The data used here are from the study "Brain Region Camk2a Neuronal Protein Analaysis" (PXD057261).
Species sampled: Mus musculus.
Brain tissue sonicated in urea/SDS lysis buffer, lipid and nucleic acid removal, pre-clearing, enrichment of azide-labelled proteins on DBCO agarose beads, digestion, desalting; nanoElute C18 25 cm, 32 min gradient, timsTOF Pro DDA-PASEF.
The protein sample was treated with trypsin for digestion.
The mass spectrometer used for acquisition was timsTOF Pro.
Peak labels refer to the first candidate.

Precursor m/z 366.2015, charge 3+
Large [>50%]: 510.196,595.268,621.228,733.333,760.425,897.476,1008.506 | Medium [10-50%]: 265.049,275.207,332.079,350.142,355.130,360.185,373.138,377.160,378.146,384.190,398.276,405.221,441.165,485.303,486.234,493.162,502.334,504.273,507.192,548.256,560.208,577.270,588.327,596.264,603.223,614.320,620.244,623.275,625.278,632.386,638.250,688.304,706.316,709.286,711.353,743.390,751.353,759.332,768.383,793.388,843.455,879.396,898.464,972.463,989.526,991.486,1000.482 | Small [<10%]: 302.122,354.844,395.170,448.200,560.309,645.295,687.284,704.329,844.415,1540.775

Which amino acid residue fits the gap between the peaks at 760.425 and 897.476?
The gap comes to 137.051. The residue that fits is histidine (H), residue mass 137.059.

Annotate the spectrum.
y2 +KK 275.207
y4 +NI 502.334
y6 +EE 760.425
y7 +H 897.476
b6 709.286
y4-NH3 485.303
y6-NH3 743.390
y8-NH3 1008.506
internal HEEN 510.196

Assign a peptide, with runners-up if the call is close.
AQHEENIKK
Match confidence: 0.90

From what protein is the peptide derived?
Protein GOLM2 (Golm2, Q6P2L7), residues 174 to 182.